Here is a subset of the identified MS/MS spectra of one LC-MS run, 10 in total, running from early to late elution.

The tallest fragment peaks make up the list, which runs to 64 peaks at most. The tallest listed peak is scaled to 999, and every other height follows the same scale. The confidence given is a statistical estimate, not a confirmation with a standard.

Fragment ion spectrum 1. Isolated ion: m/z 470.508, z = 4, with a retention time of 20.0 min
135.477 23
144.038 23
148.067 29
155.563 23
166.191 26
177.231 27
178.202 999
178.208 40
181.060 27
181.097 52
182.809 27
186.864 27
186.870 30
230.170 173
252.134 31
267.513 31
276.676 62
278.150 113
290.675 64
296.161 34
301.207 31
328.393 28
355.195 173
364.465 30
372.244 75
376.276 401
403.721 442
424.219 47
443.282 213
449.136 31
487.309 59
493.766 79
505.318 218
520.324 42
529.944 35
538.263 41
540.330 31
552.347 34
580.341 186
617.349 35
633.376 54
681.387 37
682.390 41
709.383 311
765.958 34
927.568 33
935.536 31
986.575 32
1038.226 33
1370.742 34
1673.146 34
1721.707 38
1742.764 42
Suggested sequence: [TMT6plex]-AAAHEPPTQNQEK[TMT6plex]
Reliability: 0.99
Peaks accounted for: 376.28 -> y1, 505.32 -> y2, 633.38 -> y3, 301.21 -> b1, 372.24 -> b2, 443.28 -> b3, 580.34 -> b4, 290.68 -> b4++, 709.38 -> b5, 355.20 -> b5++, 403.72 -> b6++, 487.31 -> y2-H2O, 493.77 -> b8-H2O++, 552.35 -> a4, 681.39 -> a5, 278.15 -> internal-PPT-H2O, 296.16 -> internal-PPT, 424.22 -> internal-PPTQ, 538.26 -> internal-PPTQN, 230.17 -> tag ion

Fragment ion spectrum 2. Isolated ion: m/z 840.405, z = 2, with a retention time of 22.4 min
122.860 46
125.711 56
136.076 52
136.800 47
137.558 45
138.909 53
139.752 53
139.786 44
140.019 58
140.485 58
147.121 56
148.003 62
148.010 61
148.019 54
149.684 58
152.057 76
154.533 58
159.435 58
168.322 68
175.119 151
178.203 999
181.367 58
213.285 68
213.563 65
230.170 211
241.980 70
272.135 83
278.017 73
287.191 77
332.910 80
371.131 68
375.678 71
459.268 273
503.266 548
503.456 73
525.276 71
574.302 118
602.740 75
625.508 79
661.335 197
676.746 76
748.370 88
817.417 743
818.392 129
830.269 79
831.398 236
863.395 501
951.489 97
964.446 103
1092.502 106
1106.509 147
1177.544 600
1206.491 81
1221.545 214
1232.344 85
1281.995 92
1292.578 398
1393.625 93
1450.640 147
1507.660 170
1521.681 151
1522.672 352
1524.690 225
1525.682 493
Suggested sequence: [TMT6plex]-GTDASSDTQEAVNR
Reliability: 0.99
Peaks accounted for: 175.12 -> y1, 459.27 -> y4, 817.42 -> y7, 1106.51 -> y10, 1177.54 -> y11, 1393.63 -> y13, 287.19 -> b1, 503.27 -> b3, 574.30 -> b4, 661.34 -> b5, 748.37 -> b6, 863.40 -> b7, 964.45 -> b8, 1092.50 -> b9, 1221.55 -> b10, 1292.58 -> b11, 272.14 -> y2-NH3, 831.40 -> precursor-H2O++, 230.17 -> tag ion

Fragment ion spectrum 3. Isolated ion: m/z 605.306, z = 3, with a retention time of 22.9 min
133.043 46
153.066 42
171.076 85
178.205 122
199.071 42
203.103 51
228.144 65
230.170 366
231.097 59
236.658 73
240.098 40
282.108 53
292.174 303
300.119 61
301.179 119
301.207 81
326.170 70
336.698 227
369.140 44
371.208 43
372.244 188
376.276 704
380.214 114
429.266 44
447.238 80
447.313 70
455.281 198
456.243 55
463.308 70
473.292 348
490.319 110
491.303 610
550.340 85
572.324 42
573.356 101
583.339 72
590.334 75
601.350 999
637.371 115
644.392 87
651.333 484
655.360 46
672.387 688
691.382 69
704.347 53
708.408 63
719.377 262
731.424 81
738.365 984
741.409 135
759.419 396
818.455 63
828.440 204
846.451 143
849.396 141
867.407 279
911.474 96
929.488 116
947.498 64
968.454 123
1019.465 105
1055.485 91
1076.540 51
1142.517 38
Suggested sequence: [TMT6plex]-AATQASSTESC[Carbamidomethyl]DK[TMT6plex]
Reliability: 0.99
Peaks accounted for: 376.28 -> y1, 491.30 -> y2, 651.33 -> y3, 326.17 -> y3++, 738.37 -> y4, 867.41 -> y5, 968.45 -> y6, 1055.49 -> y7, 1142.52 -> y8, 301.21 -> b1, 372.24 -> b2, 473.29 -> b3, 601.35 -> b4, 672.39 -> b5, 759.42 -> b6, 846.45 -> b7, 947.50 -> b8, 1076.54 -> b9, 849.40 -> y5-H2O, 455.28 -> b3-H2O, 583.34 -> b4-H2O, 655.36 -> b5-NH3, 741.41 -> b6-H2O, 828.44 -> b7-H2O, 929.49 -> b8-H2O, 573.36 -> a4, 644.39 -> a5, 731.42 -> a6, 818.46 -> a7, 203.10 -> internal-TE-CO, 231.10 -> internal-TE, 133.04 -> imm(C(cam)), 230.17 -> tag ion

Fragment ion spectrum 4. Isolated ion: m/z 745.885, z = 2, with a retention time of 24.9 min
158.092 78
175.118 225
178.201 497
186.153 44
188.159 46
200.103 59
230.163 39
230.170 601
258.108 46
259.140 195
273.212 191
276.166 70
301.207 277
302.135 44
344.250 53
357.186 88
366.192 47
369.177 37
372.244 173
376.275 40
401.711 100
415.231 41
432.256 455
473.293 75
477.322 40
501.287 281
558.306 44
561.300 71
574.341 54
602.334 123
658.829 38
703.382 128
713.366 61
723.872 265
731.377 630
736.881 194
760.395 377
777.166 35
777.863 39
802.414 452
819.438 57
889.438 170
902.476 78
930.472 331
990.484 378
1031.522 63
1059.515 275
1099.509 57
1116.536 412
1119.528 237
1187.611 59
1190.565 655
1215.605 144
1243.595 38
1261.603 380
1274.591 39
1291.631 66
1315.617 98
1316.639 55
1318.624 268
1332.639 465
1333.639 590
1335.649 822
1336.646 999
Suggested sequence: [TMT6plex]-AAETEAQEGVTR
Reliability: 0.99
Peaks accounted for: 175.12 -> y1, 276.17 -> y2, 432.26 -> y4, 561.30 -> y5, 760.40 -> y7, 889.44 -> y8, 990.48 -> y9, 1119.53 -> y10, 1190.57 -> y11, 301.21 -> b1, 372.24 -> b2, 501.29 -> b3, 602.33 -> b4, 731.38 -> b5, 802.41 -> b6, 930.47 -> b7, 1059.52 -> b8, 1116.54 -> b9, 1215.61 -> b10, 158.09 -> y1-NH3, 259.14 -> y2-NH3, 415.23 -> y4-NH3, 713.37 -> b5-H2O, 1099.51 -> b9-NH3, 273.21 -> a1, 344.25 -> a2, 473.29 -> a3, 574.34 -> a4, 703.38 -> a5, 902.48 -> a7, 1031.52 -> a8, 1187.61 -> a10, 736.88 -> precursor-H2O++, 200.10 -> internal-AQ, 258.11 -> internal-QE, 302.14 -> internal-AET, 230.17 -> tag ion

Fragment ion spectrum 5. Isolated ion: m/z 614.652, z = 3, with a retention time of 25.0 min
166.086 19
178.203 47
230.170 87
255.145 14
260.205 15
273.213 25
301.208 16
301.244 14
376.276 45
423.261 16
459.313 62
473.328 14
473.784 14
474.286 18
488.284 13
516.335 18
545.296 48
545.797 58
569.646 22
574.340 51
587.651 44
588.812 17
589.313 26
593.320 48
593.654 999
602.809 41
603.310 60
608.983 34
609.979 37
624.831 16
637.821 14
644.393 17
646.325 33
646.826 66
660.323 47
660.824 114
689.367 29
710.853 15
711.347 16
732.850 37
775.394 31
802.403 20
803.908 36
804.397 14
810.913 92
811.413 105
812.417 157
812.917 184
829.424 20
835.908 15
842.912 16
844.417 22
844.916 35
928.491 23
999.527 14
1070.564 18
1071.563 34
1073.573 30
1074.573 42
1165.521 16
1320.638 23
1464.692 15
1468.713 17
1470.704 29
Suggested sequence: [TMT6plex]-K[TMT6plex]EEEDDDM[Oxidation]K[TMT6plex]
Reliability: 0.90
Peaks accounted for: 376.28 -> y1, 423.26 -> b3++, 545.30 -> b5++, 602.81 -> b6++, 660.32 -> b7++, 459.31 -> y2-CH4SO, 574.34 -> y3-CH4SO, 689.37 -> y4-CH4SO, 804.40 -> y5-CH4SO, 1071.56 -> b5-H2O, 593.32 -> precursor-CH4SO+++, 608.98 -> precursor-NH3+++, 230.17 -> tag ion, 545.80 -> b5++ M+1, 603.31 -> b6++ M+1

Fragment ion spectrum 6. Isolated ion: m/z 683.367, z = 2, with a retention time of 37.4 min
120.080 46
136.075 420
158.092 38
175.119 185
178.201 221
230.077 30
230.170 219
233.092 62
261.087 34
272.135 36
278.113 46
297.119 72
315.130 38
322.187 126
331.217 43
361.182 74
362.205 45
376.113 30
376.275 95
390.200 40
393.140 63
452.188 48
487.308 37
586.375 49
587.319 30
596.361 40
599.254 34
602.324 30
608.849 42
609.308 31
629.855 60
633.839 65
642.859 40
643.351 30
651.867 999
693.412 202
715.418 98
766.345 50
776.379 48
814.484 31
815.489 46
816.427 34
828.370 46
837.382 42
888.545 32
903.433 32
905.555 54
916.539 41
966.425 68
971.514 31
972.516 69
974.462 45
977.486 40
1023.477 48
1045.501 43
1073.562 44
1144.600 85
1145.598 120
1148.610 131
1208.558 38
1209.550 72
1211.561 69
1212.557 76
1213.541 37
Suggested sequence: [TMT6plex]-TGVVEVTM[Oxidation]ER
Reliability: 0.90
Peaks accounted for: 175.12 -> y1, 331.22 -> b1, 487.31 -> b3, 586.38 -> b4, 715.42 -> b5, 814.48 -> b6, 158.09 -> y1-NH3, 971.51 -> y9-CH4SO, 230.17 -> tag ion

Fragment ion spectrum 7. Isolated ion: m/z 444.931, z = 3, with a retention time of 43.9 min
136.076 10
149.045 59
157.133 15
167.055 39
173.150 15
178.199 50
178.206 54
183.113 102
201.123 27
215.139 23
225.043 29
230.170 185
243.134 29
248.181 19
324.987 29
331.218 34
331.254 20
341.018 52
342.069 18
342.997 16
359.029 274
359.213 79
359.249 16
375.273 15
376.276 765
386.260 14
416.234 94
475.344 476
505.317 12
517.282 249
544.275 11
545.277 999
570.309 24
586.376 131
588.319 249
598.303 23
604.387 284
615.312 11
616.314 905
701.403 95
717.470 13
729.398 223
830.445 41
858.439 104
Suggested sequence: [TMT6plex]-EGEALEVK[TMT6plex]
Reliability: 0.99
Peaks accounted for: 376.28 -> y1, 475.34 -> y2, 604.39 -> y3, 717.47 -> y4, 359.21 -> b1, 416.23 -> b2, 545.28 -> b3, 616.31 -> b4, 729.40 -> b5, 858.44 -> b6, 359.25 -> y1-NH3, 586.38 -> y3-H2O, 598.30 -> b4-H2O, 331.22 -> a1, 517.28 -> a3, 588.32 -> a4, 701.40 -> a5, 830.45 -> a6, 215.14 -> internal-LE-CO, 243.13 -> internal-LE, 230.17 -> tag ion

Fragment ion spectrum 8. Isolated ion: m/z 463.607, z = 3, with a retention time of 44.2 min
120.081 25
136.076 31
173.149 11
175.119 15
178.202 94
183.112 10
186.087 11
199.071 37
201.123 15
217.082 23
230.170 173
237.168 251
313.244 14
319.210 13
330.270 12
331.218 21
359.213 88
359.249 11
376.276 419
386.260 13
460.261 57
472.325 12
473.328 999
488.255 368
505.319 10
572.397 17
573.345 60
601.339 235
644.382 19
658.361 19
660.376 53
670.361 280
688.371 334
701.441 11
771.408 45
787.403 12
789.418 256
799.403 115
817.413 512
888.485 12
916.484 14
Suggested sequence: [TMT6plex]-EEISEVPK[TMT6plex]
Reliability: 0.99
Peaks accounted for: 376.28 -> y1, 473.33 -> y2, 237.17 -> y2++, 572.40 -> y3, 701.44 -> y4, 359.21 -> b1, 488.26 -> b2, 601.34 -> b3, 688.37 -> b4, 817.41 -> b5, 916.48 -> b6, 359.25 -> y1-NH3, 670.36 -> b4-H2O, 799.40 -> b5-H2O, 331.22 -> a1, 460.26 -> a2, 573.35 -> a3, 660.38 -> a4, 789.42 -> a5, 888.49 -> a6, 183.11 -> internal-IS-H2O, 199.07 -> internal-SE-H2O, 201.12 -> internal-IS, 217.08 -> internal-SE, 230.17 -> tag ion

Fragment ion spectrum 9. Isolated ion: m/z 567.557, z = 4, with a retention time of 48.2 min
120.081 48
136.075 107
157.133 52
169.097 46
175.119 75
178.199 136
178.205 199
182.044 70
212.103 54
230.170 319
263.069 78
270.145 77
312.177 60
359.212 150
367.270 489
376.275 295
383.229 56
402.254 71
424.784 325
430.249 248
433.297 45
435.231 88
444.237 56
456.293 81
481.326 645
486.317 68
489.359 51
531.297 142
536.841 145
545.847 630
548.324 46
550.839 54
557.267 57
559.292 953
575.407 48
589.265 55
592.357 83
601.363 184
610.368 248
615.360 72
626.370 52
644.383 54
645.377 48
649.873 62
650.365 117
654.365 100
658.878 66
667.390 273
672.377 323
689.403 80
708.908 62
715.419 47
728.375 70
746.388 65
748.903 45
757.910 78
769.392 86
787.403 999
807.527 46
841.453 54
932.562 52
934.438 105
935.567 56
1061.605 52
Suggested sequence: [TMT6plex]-EAELDM[Oxidation]NEELDK[TMT6plex]K[TMT6plex]
Reliability: 0.99
Peaks accounted for: 376.28 -> y1, 367.27 -> y2++, 424.78 -> y3++, 481.33 -> y4++, 545.85 -> y5++, 610.37 -> y6++, 667.39 -> y7++, 359.21 -> b1, 430.25 -> b2, 559.29 -> b3, 672.38 -> b4, 787.40 -> b5, 934.44 -> b6, 536.84 -> y5-H2O++, 601.36 -> y6-H2O++, 658.88 -> y7-NH3++, 654.37 -> b4-H2O, 769.39 -> b5-H2O, 402.25 -> a2, 531.30 -> a3, 644.38 -> a4, 263.07 -> internal-DM[Oxidation], 715.42 -> internal-ELDK[TMT6plex], 230.17 -> tag ion

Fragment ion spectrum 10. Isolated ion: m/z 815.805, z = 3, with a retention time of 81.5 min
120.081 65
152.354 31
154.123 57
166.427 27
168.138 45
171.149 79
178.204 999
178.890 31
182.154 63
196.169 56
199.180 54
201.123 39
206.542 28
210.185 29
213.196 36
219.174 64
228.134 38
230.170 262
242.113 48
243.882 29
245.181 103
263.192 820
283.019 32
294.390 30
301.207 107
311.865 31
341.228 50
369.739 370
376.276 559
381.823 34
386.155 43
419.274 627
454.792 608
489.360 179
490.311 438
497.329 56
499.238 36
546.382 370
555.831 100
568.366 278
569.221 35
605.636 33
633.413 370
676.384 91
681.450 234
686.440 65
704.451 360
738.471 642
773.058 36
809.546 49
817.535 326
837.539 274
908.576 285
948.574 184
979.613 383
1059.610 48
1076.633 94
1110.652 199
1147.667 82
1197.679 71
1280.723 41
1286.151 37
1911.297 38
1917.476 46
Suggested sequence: [TMT6plex]-APVAIGVAAMSTAQMLASGLK[TMT6plex]
Reliability: 0.99
Peaks accounted for: 376.28 -> y1, 489.36 -> y2, 245.18 -> y2++, 546.38 -> y3, 633.41 -> y4, 704.45 -> y5, 817.54 -> y6, 948.57 -> y7, 1076.63 -> y8, 1147.67 -> y9, 301.21 -> b1, 497.33 -> b3, 568.37 -> b4, 681.45 -> b5, 738.47 -> b6, 837.54 -> b7, 908.58 -> b8, 979.61 -> b9, 1110.65 -> b10, 1197.68 -> b11, 686.44 -> y5-H2O, 1059.61 -> y8-NH3, 1280.72 -> b12-H2O, 809.55 -> a7, 228.13 -> internal-GVA, 230.17 -> tag ion

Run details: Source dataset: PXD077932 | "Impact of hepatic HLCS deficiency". Source organism: Mus musculus. Protein cleavage by trypsin. Instrument: Orbitrap Fusion Lumos, HCD.